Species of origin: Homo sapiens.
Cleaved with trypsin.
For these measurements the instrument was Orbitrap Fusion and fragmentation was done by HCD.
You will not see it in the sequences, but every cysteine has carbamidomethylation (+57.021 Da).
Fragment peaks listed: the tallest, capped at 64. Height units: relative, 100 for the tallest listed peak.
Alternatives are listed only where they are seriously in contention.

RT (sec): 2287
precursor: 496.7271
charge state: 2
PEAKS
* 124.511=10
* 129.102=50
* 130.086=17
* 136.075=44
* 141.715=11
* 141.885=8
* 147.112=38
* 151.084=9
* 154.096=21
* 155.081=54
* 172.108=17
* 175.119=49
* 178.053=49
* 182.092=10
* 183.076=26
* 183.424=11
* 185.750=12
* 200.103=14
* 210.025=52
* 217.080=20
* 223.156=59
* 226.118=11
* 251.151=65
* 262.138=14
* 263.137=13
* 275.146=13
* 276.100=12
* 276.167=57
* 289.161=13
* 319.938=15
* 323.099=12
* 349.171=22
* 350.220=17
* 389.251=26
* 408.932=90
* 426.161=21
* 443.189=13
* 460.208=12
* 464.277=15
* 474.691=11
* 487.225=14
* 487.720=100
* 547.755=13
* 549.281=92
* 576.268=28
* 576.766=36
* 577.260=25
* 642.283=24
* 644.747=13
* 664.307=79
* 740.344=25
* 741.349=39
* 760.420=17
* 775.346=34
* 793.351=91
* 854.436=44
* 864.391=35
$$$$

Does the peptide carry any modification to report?
No, there is none to report.

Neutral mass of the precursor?
A neutral mass of 991.440 Da follows from (m/z − 1.00728) × 2.

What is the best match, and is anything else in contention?
- QAEDCITR (confidence 0.99)

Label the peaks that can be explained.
{"a2": 172.11, "y1": 175.12, "b2-H2O": 182.09, "b2-NH3": 183.08, "b2": 200.10, "y4^2": 275.15, "y2": 276.17, "y3": 389.25, "b4-H2O": 426.16, "precursor-H2O^2": 487.72, "y4": 549.28, "y5": 664.31, "y6-H2O": 775.35, "y6": 793.35, "y7": 864.39}